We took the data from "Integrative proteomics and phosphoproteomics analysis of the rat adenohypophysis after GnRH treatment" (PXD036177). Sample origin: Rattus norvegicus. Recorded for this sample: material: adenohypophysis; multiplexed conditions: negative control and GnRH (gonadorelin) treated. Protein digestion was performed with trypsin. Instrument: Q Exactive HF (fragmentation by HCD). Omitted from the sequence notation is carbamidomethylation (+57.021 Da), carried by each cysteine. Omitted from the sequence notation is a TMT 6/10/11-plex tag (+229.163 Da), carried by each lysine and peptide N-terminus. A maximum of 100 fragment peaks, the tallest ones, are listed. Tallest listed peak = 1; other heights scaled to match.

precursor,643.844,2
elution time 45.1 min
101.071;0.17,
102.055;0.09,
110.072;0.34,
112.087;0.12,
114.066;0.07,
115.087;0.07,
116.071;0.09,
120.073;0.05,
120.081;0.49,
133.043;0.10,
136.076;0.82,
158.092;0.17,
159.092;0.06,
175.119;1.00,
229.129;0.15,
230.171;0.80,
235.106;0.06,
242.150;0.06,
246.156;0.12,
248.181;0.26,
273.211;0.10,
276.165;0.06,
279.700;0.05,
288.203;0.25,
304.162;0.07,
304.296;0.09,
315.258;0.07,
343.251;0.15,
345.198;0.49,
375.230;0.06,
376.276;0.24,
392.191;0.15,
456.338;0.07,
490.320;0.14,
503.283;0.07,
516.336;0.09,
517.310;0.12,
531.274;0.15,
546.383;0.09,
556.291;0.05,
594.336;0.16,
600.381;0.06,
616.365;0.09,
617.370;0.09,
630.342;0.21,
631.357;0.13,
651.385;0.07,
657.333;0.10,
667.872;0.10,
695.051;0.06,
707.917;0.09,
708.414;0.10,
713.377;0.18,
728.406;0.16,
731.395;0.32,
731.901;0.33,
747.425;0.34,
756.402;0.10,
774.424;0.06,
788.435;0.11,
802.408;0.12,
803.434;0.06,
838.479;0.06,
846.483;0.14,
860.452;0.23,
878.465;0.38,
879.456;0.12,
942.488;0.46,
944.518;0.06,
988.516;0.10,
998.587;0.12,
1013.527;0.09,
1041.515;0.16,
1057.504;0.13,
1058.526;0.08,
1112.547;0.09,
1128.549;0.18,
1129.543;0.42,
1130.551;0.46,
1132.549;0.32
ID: DWVTFYAR (0.99)
Intensity explained: 49%
Bonds covered: 7 of 7
Protein: protein-ribulosamine 3-kinase (Fn3krp, F7F739)
Taxon: Rattus norvegicus
Neutral mass: 1285.673 Da
Fragment annotation: 112.087 [imm R-NH3], 120.081 [imm F], 136.076 [imm Y], 158.092 [y1-NH3], 159.092 [imm W], 175.119 [y1], 229.129 [y2-NH3], 230.171 [tag ion], 235.106 [int(YA)], 246.156 [y2], 345.198 [b1], 392.191 [y3-NH3], 503.283 [a2], 531.274 [b2], 556.291 [y4], 630.342 [b3], 657.333 [y5], 713.377 [b4-H2O], 731.395 [b4], 756.402 [y6], 860.452 [b5-H2O], 878.465 [b5], 942.488 [y7], 1013.527 [a6], 1041.515 [b6], 1112.547 [b7]